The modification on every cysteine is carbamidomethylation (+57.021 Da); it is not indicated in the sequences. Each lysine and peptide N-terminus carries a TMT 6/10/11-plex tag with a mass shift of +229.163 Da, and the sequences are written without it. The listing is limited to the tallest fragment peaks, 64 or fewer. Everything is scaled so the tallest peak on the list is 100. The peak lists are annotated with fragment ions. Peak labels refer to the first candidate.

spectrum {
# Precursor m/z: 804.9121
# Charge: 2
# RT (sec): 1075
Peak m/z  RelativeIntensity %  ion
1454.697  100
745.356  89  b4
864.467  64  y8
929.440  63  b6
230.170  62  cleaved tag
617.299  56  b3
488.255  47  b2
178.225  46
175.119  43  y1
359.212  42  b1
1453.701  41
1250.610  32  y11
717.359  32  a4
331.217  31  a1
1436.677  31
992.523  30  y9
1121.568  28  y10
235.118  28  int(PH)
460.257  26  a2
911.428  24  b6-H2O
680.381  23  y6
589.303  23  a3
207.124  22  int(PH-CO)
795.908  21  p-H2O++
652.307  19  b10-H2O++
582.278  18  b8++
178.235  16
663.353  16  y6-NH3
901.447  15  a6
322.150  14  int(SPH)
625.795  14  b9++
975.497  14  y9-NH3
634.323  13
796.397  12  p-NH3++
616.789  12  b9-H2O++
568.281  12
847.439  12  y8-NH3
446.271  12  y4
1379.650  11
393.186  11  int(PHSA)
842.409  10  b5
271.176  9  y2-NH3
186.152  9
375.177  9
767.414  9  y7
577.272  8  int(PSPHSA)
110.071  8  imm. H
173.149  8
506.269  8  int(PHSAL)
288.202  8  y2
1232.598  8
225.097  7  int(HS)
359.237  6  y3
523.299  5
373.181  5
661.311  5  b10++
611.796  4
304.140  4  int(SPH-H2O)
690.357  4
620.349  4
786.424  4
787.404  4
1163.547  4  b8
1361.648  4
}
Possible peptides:
1. EEEQPSPHSALR, probability 0.99
Monoisotopic mass: 1607.8106 Da
Bonds covered: 10 of 11
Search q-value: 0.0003
Species: Rattus norvegicus
Precursor neutral mass: 1607.810 Da
Stretches of unproven order: P7-H8

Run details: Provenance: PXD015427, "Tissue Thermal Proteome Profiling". Species: Rattus norvegicus. Proteins were proteolysed with trypsin. Data were collected with HCD fragmentation on Q Exactive.